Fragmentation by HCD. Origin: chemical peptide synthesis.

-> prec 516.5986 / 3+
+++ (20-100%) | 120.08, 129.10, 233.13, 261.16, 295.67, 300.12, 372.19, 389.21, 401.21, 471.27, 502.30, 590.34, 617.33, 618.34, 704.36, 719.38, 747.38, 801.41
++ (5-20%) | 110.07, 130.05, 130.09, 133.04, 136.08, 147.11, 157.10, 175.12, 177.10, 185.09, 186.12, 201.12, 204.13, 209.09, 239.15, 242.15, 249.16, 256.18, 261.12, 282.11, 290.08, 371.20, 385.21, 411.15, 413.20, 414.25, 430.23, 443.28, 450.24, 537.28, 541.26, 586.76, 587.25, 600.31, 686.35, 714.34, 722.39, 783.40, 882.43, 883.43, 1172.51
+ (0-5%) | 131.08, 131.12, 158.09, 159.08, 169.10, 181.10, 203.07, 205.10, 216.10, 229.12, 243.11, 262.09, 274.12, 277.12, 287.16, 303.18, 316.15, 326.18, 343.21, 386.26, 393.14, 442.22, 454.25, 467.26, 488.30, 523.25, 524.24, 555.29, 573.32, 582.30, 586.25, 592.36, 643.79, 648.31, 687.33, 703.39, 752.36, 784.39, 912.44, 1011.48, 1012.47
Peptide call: VRSAGFEPSDLQGGK (confident)
Mods: none
Theoretical neutral mass: 1546.7740 Da
Precursor error: +0.0 ppm
Share of listed intensity explained: 74%
Backbone bonds with an ion: 12 of 14
Measured neutral mass: 1546.774 Da
Residues whose order the peaks leave open: V1-R2, A4-G5
Peak identities:
ion	m/z
b2-NH3^2	120.08
y1-H2O	129.10
y1-NH3	130.09
y3^2	131.08
y1	147.11
int(PS-CO)	157.10
int(SA)	159.08
int(GF-CO)	177.10
int(PS)	185.09
y2-H2O	186.12
int(DL-CO)	201.12
int(SD)	203.07
y2	204.13
int(GF)	205.10
int(SAG)	216.10
int(DL)	229.12
b2-NH3	239.15
int(LQ)	242.15
int(QGG)	243.11
b2	256.18
y3	261.16
int(FE)	277.12
int(PSD-H2O)	282.11
int(PSD)	300.12
int(SDL)	316.15
b3-NH3	326.18
b3	343.21
y4-H2O	371.20
y4-NH3	372.19
y4	389.21
y8^2	401.21
int(PSDL)	413.20
a5	443.28
b5	471.27
y5	502.30
int(PSDLQ)	541.26
a6	590.34
y6	617.33
b6	618.34
y7-H2O	686.35
y7-NH3	687.33
y7	704.36
a7	719.38
b7	747.38
y8-H2O	783.40
y8-NH3	784.39
y8	801.41
y9-H2O	912.44